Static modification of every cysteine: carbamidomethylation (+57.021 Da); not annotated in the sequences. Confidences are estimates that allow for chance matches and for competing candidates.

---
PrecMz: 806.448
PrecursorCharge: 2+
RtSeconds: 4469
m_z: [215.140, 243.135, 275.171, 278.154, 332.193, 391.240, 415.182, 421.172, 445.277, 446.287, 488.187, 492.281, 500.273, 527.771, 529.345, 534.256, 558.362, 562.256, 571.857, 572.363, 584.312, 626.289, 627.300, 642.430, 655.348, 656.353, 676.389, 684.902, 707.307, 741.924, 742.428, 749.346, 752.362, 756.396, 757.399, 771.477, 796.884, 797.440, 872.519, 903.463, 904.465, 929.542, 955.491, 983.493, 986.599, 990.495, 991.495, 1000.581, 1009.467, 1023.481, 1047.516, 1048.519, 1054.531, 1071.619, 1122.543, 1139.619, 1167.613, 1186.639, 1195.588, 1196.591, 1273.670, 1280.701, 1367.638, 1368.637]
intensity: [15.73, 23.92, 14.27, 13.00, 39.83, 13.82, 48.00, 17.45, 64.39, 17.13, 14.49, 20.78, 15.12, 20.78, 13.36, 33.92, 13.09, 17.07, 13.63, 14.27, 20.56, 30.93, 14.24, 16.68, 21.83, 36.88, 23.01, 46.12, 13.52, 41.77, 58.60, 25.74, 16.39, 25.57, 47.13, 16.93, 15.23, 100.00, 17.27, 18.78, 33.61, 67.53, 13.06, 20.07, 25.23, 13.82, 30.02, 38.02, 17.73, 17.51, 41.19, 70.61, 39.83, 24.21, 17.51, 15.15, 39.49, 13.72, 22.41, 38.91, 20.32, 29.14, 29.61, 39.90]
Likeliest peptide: ENPERPFLAILGGAK
Posterior probability: 99%
Next best: nothing close
Mods: none
Elemental formula: C73H118N20O21
Monoisotopic mass: 1610.8780 Da
Matched intensity: 39%
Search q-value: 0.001
Neutral mass: 1610.881 Da
Order taken from the database: P3-E4, P6-L8, G13-K15
Fragment annotation:
* 797.440 = p-H2O++
* 445.277 = y5+
* 742.428 = y14++ 13C
* 684.902 = y13++
* 741.924 = y14++
* 332.193 = y4+
* 1054.531 = b9+
* 1167.613 = b10+
* 626.289 = b5+
* 1280.701 = b11+
* 986.599 = y10+
* 676.389 = y13-NH3++
* 527.771 = b9++
* 584.312 = b10++
* 983.493 = b8+
* 872.519 = y9-NH3+
* 1139.619 = a10+
* 275.171 = y3+
* 572.363 = y11++ 13C
* 571.857 = y11++
* 558.362 = y6+

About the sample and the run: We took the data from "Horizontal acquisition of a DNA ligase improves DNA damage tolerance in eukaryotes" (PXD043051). Sampled organism(s): Adineta vaga. Conditions of this sample: material: whole animal soluble protein extract. Protease used: trypsin. Instrument of acquisition: timsTOF Pro.